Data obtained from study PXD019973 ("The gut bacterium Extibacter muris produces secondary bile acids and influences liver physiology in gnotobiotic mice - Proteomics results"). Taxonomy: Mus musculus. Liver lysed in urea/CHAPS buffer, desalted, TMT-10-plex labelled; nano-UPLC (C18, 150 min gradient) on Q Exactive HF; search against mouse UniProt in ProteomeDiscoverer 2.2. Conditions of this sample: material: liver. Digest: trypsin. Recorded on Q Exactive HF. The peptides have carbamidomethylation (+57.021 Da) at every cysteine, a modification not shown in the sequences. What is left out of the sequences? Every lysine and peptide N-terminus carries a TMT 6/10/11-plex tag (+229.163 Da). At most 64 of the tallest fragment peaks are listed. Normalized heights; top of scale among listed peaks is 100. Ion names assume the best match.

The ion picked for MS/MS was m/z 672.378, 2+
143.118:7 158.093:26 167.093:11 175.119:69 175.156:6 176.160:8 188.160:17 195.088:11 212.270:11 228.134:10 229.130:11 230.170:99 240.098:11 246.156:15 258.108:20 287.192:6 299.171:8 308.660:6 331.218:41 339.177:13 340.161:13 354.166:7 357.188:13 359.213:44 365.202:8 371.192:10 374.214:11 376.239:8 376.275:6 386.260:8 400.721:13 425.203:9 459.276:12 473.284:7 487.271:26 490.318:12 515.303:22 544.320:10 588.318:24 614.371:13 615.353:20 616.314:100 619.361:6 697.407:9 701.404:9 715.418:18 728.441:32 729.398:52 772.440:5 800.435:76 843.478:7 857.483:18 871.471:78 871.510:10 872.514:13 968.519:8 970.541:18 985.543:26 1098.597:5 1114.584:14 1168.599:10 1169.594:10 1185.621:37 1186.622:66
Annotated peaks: y1-NH3 at 158.093 | y1 at 175.119 | internal VQ at 228.134 | y2-NH3 at 229.130 | tag ion at 230.170 | internal QE-H2O at 240.098 | y2 at 246.156 | internal QE at 258.108 | internal AVQ at 299.171 | a1 at 331.218 | y3-NH3 at 357.188 | b1 at 359.213 | internal QEI at 371.192 | y3 at 374.214 | a2 at 459.276 | y4 at 473.284 | b2 at 487.271 | y5 at 544.320 | a3 at 588.318 | y6 at 615.353 | b3 at 616.314 | a4 at 701.404 | y7 at 728.441 | b4 at 729.398 | a5 at 772.440 | b5 at 800.435 | a6 at 843.478 | y8 at 857.483 | b6 at 871.471 | y9-NH3 at 968.519 | b7 at 970.541 | y9 at 985.543 | b8 at 1098.597
Peptide matches:
  EQEIAAVQAR (confident)
Modified residues: only the fixed ones; Chemical formula: C54[13C]4H99N16[15N]O19; Monoisotopic mass: 1342.7408 Da; Organism: Mus musculus; Neutral mass: 1342.741 Da; Stretches of unproven order: none